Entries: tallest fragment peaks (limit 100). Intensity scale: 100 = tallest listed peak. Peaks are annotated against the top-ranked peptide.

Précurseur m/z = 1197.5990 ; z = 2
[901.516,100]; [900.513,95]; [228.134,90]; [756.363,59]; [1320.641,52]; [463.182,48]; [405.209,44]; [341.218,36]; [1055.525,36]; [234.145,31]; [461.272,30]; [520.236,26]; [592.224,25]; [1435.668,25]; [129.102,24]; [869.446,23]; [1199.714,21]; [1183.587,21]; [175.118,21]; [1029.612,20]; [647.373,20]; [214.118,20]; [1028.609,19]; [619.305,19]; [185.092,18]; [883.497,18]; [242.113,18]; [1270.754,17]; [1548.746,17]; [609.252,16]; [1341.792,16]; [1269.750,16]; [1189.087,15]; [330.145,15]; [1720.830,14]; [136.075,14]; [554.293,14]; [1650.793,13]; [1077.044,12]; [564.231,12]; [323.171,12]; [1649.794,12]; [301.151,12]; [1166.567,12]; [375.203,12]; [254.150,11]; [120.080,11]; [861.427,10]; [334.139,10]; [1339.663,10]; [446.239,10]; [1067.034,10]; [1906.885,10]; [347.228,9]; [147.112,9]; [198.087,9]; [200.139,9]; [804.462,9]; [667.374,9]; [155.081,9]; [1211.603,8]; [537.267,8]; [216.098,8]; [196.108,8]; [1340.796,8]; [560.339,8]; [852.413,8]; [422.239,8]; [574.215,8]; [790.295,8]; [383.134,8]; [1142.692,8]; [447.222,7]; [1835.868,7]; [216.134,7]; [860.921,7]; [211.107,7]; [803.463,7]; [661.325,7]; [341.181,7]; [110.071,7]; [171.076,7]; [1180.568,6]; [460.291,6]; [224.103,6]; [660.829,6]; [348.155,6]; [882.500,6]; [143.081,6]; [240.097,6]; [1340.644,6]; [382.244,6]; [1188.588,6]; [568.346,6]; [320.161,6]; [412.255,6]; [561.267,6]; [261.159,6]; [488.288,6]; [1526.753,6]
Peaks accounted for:
y1 +R	175.12
y3 +TE	405.21
y4 +D	520.24
y5 +V	619.31
y6 +H	756.36
y7 +I	869.45
y8 +W	1055.53
y9 +Q	1183.59
y10 +H	1320.64
y10 2+	660.83
y11 +D	1435.67
y12 +L	1548.75
y13 +T	1649.79
y14 +A	1720.83
y14 2+	860.92
y15 +D	1835.87
b2 +IN	228.13
b3 +L	341.22
b4 +F	488.29
b11	1211.60
b12 +Q	1339.66
y7-NH3	852.41
y9-NH3	1166.57
b2-NH3	211.11
b12-H2O 2+	661.33
a2	200.14
a4	460.29
parent-H2O 2+	1188.59
parent-NH3 2+	1189.09
int(FAD)	334.14
int(NLF)	375.20
int(NLFA)	446.24
int(LFAD)	447.22
immonium H	110.07
immonium F	120.08
y14 2+ M+1	861.43
y13 M+1	1650.79
Call: INLFADATLDHQWIHVDTER
Est. probability: 0.99
Formula: C107H160N30O33; Share of listed intensity explained: 42%; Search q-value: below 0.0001; Stretches of unproven order: I1-N2, T18-E19

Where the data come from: The material is from Prevotella intermedia ATCC 25611 = DSM 20706. Recorded for this sample: strain: ATCC 25611; medium: brain-heart infusion and tryptic soy broth with hemin, vitamin K and cysteine; time: 24 h growth. Enzymatic digestion was performed using trypsin. Tandem mass spectra were obtained on Orbitrap Fusion Lumos.